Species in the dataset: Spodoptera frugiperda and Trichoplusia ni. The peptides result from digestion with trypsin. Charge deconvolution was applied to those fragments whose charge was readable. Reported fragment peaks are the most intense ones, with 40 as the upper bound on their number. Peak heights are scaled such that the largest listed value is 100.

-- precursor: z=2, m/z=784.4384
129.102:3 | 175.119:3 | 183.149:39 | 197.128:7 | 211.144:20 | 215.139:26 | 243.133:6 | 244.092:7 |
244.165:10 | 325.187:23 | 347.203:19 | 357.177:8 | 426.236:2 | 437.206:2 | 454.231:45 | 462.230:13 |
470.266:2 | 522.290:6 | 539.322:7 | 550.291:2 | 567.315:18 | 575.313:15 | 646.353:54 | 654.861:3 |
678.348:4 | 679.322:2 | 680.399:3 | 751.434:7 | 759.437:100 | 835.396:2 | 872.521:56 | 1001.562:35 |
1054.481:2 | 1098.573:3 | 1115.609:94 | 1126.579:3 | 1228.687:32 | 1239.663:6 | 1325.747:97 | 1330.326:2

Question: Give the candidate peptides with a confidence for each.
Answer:
1. EIPLNEILAIDTAR - confident

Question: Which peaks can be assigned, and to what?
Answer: 759.437 -> y7, 1325.747 -> y12, 1115.609 -> y10, 872.521 -> y8, 646.353 -> y6, 454.231 -> int. PLNE, 183.149 -> int. IP-CO, 1001.562 -> y9, 1228.687 -> y11, 215.139 -> a2, 325.187 -> int. PLN, 211.144 -> int. IP, 347.203 -> y3, 567.315 -> b5, 575.313 -> y5, 462.230 -> y4, 357.177 -> int. LNE, 539.322 -> a5, 244.092 -> int. NE, 243.133 -> b2, 678.348 -> b6-H2O, 1098.573 -> y10-NH3, 680.399 -> int. PLNEIL, 175.119 -> y1, 654.861 -> y12-NH3 2+, 550.291 -> b5-NH3, 679.322 -> b6-NH3

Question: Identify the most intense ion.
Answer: Peak m/z 759.437 -> y7: the last 7 residues (LAIDTAR), charge 1+.

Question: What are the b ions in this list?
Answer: b2 and b5.